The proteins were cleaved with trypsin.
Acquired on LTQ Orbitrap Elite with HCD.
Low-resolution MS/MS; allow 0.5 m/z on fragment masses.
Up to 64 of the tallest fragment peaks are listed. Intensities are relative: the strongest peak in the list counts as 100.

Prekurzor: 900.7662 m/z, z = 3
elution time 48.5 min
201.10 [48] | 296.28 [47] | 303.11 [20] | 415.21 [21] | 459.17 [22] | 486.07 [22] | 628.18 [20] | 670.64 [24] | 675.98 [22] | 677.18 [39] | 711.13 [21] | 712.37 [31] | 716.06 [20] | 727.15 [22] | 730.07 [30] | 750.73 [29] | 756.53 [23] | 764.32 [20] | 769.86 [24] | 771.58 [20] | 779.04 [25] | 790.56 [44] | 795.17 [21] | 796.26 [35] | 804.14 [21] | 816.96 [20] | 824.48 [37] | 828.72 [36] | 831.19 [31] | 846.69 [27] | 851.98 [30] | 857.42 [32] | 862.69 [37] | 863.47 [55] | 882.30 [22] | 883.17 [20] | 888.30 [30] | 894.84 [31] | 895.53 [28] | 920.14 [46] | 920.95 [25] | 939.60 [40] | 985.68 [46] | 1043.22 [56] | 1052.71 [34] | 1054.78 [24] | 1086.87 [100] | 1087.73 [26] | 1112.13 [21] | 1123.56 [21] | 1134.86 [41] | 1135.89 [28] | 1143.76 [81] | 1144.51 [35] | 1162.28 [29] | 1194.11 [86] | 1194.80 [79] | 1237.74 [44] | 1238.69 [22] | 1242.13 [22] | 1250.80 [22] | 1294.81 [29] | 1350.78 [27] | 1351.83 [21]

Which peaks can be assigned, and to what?
459.17 [y4], 677.18 [y6], 824.48 [y7], 939.60 [y8], 1052.71 [y9], 1123.56 [y10], 1237.74 [y11], 1350.78 [y12], 920.14 [y17^2], 985.68 [y18^2], 1043.22 [y19^2], 1086.87 [y20^2], 1143.76 [y21^2], 1194.11 [y22^2], 1250.80 [y23^2], 201.10 [b2], 415.21 [b4], 296.28 [b3-H2O], 675.98 [y12^2 or b13^2], 862.69 [b8 or y16^2], 894.84 [precursor-H2O^3], 1238.69 [y11+i], 1351.83 [y12+i]

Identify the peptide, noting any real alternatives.
#1 ISLTNSDMNSDGDINALDFAM[Oxidation]LKAK 0.99

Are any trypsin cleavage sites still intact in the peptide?
The peptide has 1, after K23.

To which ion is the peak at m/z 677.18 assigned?
The ion y6 accounts for m/z 677.18: the last 6 residues (AMLKAK), charge 1+.

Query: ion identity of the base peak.
At m/z 1086.87: y20^2, corresponding to the last 20 residues (SDMNSDGDINALDFAMLKAK), charge 2+.

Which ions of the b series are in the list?
b2 and b4.